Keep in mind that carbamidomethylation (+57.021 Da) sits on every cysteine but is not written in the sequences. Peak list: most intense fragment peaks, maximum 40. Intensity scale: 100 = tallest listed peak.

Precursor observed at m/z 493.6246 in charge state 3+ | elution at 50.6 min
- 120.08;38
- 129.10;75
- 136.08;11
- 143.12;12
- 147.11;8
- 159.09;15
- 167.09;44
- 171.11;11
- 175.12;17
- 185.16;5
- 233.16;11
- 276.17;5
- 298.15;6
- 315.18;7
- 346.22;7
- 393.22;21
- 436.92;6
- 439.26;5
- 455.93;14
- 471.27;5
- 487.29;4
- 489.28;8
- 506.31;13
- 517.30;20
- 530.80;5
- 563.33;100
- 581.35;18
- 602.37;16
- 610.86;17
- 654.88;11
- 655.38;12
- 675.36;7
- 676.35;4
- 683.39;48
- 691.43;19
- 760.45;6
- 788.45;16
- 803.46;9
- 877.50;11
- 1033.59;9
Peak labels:
- y1+ +R, 175.12
- y3+ +FA, 393.22
- y4+ +L, 506.31
- y5+ +G, 563.33
- y6+ +K, 691.43
- y6++, 346.22
- y7+ +W, 877.50
- y7++, 439.26
- y9+ +GV, 1033.59
- y9++, 517.30
- y10++ +K, 581.35
- y11++ +F, 654.88
- y11+++, 436.92
- y12++ +G, 683.39
- y12+++, 455.93
- b2+ +LG, 171.11
- b6+, 602.37
- b7+ +W, 788.45
- b9++ +KG, 487.29
- y4-NH3+, 489.28
- a2+, 143.12
- a7+, 760.45
- FK internal, 276.17
- WK internal, 315.18
- KGVW internal, 471.27
- Imm-F, 120.08
- Imm-W, 159.09
- y11++ iso1, 655.38
Shortlist:
1. LGFKGVWKGLFAR - almost certain, 99%
PTMs: none | Formula: C73H111N19O14 | Calculated mass: 1477.8558 Da | Backbone bonds with an ion: 10 of 12 | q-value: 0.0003 | Taxon: Homo sapiens | Measured neutral mass: 1477.852 Da

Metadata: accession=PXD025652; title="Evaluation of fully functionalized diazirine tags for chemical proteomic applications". The sample derives from Homo sapiens. Digestion was done with trypsin. Measured on Orbitrap Fusion Lumos (HCD).